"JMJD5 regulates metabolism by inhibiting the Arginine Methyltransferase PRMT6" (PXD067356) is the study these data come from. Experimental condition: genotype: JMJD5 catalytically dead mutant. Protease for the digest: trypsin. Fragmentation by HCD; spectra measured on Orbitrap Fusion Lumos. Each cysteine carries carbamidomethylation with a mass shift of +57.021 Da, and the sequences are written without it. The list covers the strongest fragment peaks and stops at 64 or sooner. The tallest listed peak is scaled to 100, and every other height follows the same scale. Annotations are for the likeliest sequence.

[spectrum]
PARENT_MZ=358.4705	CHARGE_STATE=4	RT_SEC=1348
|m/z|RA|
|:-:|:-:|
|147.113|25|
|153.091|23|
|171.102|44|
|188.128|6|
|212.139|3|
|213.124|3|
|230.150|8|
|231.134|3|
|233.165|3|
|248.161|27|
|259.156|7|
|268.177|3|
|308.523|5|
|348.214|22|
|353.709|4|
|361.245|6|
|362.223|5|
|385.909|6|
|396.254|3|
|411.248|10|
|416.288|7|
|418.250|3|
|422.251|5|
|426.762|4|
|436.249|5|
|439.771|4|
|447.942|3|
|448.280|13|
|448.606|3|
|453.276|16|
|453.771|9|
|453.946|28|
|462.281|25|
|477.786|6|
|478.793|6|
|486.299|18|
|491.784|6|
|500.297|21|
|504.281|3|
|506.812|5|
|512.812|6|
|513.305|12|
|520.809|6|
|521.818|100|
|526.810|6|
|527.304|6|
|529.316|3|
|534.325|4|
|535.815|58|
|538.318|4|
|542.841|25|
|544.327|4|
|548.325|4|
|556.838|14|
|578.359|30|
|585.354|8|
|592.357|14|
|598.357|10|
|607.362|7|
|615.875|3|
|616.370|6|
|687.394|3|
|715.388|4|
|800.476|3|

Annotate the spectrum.
147.11 = y_1; 230.15 = y_2-H2O; 231.13 = y_2-NH3; 248.16 = y_2; 308.52 = b_8^3+; 353.71 = b_6-NH3^2+; 361.25 = y_3; 362.22 = b_6^2+; 411.25 = y_10^3+; 453.28 = b_8-H2O^2+; 453.77 = b_8-NH3^2+; 453.95 = y_11^3+; 462.28 = b_8^2+; 526.81 = b_9-H2O^2+; 527.30 = b_9-NH3^2+; 529.32 = y_9-H2O^2+; 535.82 = b_9^2+; 538.32 = y_9^2+; 592.36 = b_10^2+; 607.36 = y_10-H2O^2+; 616.37 = y_10^2+; 715.39 = int PNRLSF

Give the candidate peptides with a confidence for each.
AKRPNRLSFITK
Confidence: confident

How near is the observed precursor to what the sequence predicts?
Since the calculated m/z is 358.4702, the error works out to +0.8 ppm.

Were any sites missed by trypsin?
The peptide has 2, after K2 and R6.

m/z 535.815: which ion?
The ion observed at m/z 535.815 is b_9^2+. It represents the first 9 residues (AKRPNRLSF), charge 2+.

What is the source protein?
Insulin receptor substrate 4 (IRS4, O14654, Homo sapiens), residues 886 to 897.